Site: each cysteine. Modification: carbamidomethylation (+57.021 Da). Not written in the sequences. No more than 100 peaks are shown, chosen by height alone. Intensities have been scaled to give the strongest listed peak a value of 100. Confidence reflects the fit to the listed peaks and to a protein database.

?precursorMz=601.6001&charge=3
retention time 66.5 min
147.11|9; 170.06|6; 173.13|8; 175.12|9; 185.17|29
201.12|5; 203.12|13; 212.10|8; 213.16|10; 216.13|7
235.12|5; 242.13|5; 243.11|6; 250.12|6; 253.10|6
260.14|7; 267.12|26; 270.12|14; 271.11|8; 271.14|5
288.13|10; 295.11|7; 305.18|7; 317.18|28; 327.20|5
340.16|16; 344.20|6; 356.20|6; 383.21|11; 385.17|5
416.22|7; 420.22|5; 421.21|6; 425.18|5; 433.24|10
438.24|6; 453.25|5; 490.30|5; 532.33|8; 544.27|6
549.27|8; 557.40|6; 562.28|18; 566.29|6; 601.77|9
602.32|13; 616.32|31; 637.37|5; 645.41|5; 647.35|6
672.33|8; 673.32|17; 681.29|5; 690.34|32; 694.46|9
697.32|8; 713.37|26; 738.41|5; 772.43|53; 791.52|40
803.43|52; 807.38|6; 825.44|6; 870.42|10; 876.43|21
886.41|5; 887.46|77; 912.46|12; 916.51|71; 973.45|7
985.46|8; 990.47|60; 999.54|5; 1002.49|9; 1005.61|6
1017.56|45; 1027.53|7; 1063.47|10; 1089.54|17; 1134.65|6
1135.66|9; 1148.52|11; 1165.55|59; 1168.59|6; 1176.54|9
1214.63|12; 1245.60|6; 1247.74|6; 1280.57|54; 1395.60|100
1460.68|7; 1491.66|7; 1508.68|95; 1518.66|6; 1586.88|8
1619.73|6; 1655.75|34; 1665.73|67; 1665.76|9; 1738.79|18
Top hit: M(ox)FLDDYDDRPVMNR - 99%
Mods: oxidation on M1 | Calculated mass: 1801.7764 Da | Explained intensity: 37% | Bonds covered: 11 of 13 | Source protein: Uncharacterized protein (g.13429, A0A1B6G5U6) | Precursor neutral mass: 1801.778 Da | Residues the ladder does not order: V11-N13
Peak identities: 175.12: y1, 260.14: y4++, 616.32: y5, 772.43: y6, 887.46: y7, 1002.49: y8, 1165.55: y9, 1280.57: y10, 1395.60: y11, 1508.68: y12, 1655.75: y13, 295.11: b2, 870.42: y7-NH3, 985.46: y8-NH3, 1148.52: y9-NH3, 1491.66: y12-NH3, 344.20: b3-CH4SO, 267.12: a2
Probably co-isolated: IVNYFQQYK [z=2] - 147.11: y1, 213.16: b2, 327.20: b3, 438.24: y3, 566.29: y4, 713.37: y5, 876.43: y6, 990.47: y7, 1089.54: y8

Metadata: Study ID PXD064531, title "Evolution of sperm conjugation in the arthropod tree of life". Experimental condition: organism: Cuerna striata; material: spermatostyles (pooled from several males); extract: SDS-PAGE gel slice, in-gel tryptic digest; fraction: gel slice 3. The protease here was trypsin. Note that the instrument was Orbitrap Fusion Lumos.